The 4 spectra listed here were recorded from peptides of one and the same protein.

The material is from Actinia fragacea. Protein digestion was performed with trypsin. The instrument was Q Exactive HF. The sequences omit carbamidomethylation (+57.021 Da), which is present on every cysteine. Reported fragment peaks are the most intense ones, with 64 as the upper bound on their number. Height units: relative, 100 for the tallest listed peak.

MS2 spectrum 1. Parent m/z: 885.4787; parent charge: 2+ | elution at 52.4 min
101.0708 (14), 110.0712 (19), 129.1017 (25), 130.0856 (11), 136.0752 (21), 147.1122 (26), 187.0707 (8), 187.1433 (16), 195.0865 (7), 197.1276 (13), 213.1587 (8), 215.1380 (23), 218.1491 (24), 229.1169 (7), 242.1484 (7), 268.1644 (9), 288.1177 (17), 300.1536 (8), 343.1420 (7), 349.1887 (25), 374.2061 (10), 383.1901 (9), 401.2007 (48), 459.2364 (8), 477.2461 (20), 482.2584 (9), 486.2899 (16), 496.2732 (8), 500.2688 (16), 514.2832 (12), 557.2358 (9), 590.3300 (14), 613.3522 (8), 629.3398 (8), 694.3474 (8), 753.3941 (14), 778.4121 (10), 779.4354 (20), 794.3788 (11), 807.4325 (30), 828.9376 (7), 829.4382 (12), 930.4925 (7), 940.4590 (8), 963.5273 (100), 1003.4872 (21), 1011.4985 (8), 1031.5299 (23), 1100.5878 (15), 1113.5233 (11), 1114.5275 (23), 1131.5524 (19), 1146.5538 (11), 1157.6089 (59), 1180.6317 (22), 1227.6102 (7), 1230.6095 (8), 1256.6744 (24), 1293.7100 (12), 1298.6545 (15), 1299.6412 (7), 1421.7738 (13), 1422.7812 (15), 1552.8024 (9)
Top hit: ITADLVGHPLYIQMAK - 0.90
Annotation:
immonium Q: 101.0708
immonium H: 110.0712
y1-H2O: 129.1017
y1-NH3: 130.0856
immonium Y: 136.0752
y1: 147.1122
int(AD): 187.0707
a2: 187.1433
int(GH): 195.0865
b2-H2O: 197.1276
int(LV): 213.1587
b2: 215.1380
y2: 218.1491
int(DL): 229.1169
int(IQ): 242.1484
b3-H2O: 268.1644
int(TAD): 288.1177
int(ADL): 300.1536
y3: 349.1887
int(PLY): 374.2061
b4-H2O: 383.1901
b4: 401.2007
y4-H2O: 459.2364
y4: 477.2461
a5: 486.2899
b5-H2O: 496.2732
b5: 514.2832
y5: 590.3300
b6: 613.3522
y6: 753.3941
y14++: 778.4121
a8: 779.4354
b8: 807.4325
y15++: 828.9376
y15++ isotope: 829.4382
y8: 963.5273
y9: 1100.5878
y10: 1157.6089
b11: 1180.6317
y11: 1256.6744
b12: 1293.7100
b13: 1421.7738
b13 isotope: 1422.7812
b14: 1552.8024

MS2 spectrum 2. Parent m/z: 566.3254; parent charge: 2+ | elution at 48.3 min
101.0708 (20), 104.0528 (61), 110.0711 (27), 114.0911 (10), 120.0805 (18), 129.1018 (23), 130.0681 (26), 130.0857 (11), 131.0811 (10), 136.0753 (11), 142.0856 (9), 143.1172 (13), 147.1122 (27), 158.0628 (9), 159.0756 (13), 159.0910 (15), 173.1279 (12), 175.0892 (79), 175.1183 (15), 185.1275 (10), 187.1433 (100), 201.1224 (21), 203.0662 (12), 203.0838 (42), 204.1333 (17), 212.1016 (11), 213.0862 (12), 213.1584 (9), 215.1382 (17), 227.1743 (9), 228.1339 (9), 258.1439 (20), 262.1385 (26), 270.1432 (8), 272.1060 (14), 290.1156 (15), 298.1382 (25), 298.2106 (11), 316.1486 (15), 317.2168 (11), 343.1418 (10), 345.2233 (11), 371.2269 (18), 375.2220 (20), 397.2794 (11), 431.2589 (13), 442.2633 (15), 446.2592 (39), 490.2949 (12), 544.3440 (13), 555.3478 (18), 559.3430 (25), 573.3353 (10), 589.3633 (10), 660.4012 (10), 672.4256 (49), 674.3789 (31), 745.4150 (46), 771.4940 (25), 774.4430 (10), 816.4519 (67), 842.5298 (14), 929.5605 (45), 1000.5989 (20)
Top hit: MASAVLIAIDK - 0.99
Annotation:
immonium M: 104.0528
y1-H2O: 129.1018
y1-NH3: 130.0857
y1: 147.1122
a2: 175.0892
b2: 203.0838
int(SAV): 258.1439
y2: 262.1385
b3-H2O: 272.1060
b3: 290.1156
int(LIA): 298.2106
b4-H2O: 343.1418
int(SAVL): 371.2269
y3: 375.2220
int(AVLI): 397.2794
y4: 446.2592
y5: 559.3430
y6: 672.4256
y7: 771.4940
y8: 842.5298
y9: 929.5605
y10: 1000.5989

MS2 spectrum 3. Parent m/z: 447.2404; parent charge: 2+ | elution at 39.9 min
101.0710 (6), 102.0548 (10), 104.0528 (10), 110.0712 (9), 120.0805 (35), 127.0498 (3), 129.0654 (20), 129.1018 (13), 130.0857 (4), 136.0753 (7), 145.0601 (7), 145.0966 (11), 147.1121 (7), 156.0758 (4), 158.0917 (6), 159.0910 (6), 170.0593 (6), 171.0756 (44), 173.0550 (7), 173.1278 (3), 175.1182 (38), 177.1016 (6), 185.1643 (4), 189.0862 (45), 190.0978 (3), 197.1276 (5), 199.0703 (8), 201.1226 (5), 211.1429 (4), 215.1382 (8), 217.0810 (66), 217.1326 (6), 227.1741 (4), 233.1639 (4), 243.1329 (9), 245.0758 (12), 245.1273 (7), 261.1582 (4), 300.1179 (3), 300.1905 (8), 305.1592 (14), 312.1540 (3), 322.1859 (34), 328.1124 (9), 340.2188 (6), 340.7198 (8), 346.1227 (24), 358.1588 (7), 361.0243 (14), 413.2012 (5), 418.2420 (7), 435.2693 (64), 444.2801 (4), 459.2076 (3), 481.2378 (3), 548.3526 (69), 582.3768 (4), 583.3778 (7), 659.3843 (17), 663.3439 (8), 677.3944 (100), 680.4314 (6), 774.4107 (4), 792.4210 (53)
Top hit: TDELLFR - 0.99
Annotation:
immonium E: 102.0548
immonium F: 120.0805
y1-NH3: 158.0917
y1: 175.1182
a2: 189.0862
b2-H2O: 199.0703
int(EL-CO): 215.1382
b2: 217.0810
int(LL): 227.1741
int(LF-CO): 233.1639
int(EL): 243.1329
int(DE): 245.0758
int(LF): 261.1582
y2-NH3: 305.1592
y2: 322.1859
b3-H2O: 328.1124
b3: 346.1227
int(DEL): 358.1588
y3-NH3: 418.2420
y3: 435.2693
b4: 459.2076
y4: 548.3526
y5-H2O: 659.3843
y5: 677.3944
y6-H2O: 774.4107
y6: 792.4210

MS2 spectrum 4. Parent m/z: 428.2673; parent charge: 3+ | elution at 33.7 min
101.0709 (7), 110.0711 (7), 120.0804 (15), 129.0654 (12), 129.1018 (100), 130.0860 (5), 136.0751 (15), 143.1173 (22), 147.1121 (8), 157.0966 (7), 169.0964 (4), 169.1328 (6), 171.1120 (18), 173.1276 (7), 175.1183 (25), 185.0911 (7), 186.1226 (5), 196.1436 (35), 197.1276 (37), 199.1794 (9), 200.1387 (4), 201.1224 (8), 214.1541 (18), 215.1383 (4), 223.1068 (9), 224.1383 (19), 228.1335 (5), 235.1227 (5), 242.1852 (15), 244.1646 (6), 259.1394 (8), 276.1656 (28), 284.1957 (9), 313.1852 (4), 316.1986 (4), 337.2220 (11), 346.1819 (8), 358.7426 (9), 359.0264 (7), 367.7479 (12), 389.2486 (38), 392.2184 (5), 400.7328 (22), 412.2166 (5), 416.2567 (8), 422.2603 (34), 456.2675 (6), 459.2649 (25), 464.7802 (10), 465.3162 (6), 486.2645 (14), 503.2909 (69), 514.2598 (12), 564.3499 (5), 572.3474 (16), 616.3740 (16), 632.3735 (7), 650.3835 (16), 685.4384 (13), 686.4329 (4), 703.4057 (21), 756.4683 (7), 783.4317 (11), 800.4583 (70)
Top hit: QILKPSLNLTR - 0.99
Annotation:
a1: 101.0709
int(PS-CO): 157.0966
int(SL-CO): 173.1276
y1: 175.1183
int(PS): 185.0911
y3-H2O++: 186.1226
int(LT-H2O): 197.1276
int(LN-CO): 200.1387
int(SL): 201.1224
a2: 214.1541
int(LT): 215.1383
b2-H2O: 224.1383
int(LN): 228.1335
int(LK): 242.1852
y2-NH3: 259.1394
y2: 276.1656
int(KPS): 313.1852
b3-H2O: 337.2220
y3: 389.2486
y7-NH3++: 392.2184
y7++: 400.7328
int(PSLN): 412.2166
precursor-H2O+++: 422.2603
y8-NH3++: 456.2675
y8++: 464.7802
b4-H2O: 465.3162
y4-NH3: 486.2645
y4: 503.2909
y5: 616.3740
b6-NH3: 650.3835
y6: 703.4057
y7-NH3: 783.4317
y7: 800.4583

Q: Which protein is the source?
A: Guanylate cyclase (LOC116296150, A0A6P8HXB2, Actinia tenebrosa).

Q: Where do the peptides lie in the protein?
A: MASAVLIAIDK (62-72), QILKPSLNLTR (557-567), ITADLVGHPLYIQMAK (757-772), TDELLFR (836-842).

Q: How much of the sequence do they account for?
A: Sequence coverage is 4% (45 of 1067 residues).